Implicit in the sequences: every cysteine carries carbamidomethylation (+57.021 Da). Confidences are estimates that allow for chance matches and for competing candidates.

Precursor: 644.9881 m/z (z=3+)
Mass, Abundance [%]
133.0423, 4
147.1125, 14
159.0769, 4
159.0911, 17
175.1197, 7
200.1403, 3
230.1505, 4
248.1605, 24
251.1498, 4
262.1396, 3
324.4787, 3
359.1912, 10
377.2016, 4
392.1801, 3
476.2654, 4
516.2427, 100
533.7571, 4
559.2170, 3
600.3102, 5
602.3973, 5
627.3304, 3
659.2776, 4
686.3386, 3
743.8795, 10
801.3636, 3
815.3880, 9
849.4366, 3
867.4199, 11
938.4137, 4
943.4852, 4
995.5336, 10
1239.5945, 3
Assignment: KASCPDAAHKDYIVETK
Chance of being right: 99%
Modified residues: only the fixed ones
Cleavages seen: 10 of 16
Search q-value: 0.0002
Source protein: Protein DD3-3 (DPMN_035789, A0A9D4MAC3)
Organism: Dreissena polymorpha
Observed mass: 1931.942 Da
Residues the ladder does not order: K1-A2, S3-C4, P5-D6, D11-I13
Peak annotations:
y1 +K	147.1125
y2 +T	248.1605
y3 +E	377.2016
y4 +V	476.2654
y8	995.5336
y13^2	743.8795
y15^2 +SC	867.4199
b2 +KA	200.1403
b6	659.2776
b8 +AA	801.3636
b9 +H	938.4137
b10^2 +K	533.7571
y2-H2O	230.1505
y3-H2O	359.1912
y7-H2O	849.4366
y12-H2O^2	686.3386
y14-NH3^2	815.3880
b8-H2O^2	392.1801
int(AS)	159.0769
imm(C(cam))	133.0423

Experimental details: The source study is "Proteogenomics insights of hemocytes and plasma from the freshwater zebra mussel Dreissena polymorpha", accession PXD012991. Sample: Dreissena polymorpha. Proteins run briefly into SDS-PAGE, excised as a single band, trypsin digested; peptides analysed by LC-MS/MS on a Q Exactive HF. The protein sample was treated with trypsin for digestion.